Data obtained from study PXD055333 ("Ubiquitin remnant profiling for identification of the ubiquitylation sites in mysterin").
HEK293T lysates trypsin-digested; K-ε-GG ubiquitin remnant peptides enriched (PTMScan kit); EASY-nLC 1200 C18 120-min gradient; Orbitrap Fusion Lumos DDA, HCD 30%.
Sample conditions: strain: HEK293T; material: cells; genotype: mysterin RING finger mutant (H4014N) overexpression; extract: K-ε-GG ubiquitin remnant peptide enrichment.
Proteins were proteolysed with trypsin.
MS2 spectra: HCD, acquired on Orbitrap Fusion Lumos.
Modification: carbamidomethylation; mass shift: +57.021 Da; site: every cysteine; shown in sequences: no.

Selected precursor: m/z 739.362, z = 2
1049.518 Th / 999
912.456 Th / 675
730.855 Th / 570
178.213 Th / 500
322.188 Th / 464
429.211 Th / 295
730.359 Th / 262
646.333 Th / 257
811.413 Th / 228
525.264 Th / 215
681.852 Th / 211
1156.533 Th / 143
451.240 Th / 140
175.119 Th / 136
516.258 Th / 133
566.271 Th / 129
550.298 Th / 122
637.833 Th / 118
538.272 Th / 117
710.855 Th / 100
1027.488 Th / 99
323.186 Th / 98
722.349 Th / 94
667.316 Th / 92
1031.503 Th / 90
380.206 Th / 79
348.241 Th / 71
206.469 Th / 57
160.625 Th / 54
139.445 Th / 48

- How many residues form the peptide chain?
  Residues: 11.

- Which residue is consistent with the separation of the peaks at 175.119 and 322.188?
  Delta = 147.069; match: phenylalanine (F) (residue mass 147.068).

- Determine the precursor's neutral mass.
  1476.709 Da, i.e. (m/z − 1.00728) × 2.

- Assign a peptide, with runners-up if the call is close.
  DAK(+114.04)HTNFVEFR (confidence 99%)

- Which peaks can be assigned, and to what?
  175.119 [y1]; 322.188 [y2]; 550.298 [y4]; 811.413 [y6]; 912.456 [y7]; 1049.518 [y8]; 525.264 [y8 2+]; 646.333 [y9 2+]; 681.852 [y10 2+]; 429.211 [b3]; 566.271 [b4]; 667.316 [b5]; 1027.488 [b8]; 1156.533 [b9]; 1031.503 [y8-H2O]; 516.258 [y8-H2O 2+]; 538.272 [a4]; 730.359 [precursor-H2O 2+]; 730.855 [precursor-NH3 2+]; 380.206 [int(K(+114.04)H)]; 451.240 [int(AK(+114.04)H)]

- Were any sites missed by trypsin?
  It has none.

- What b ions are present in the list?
  b3, b4, b5, b8 and b9.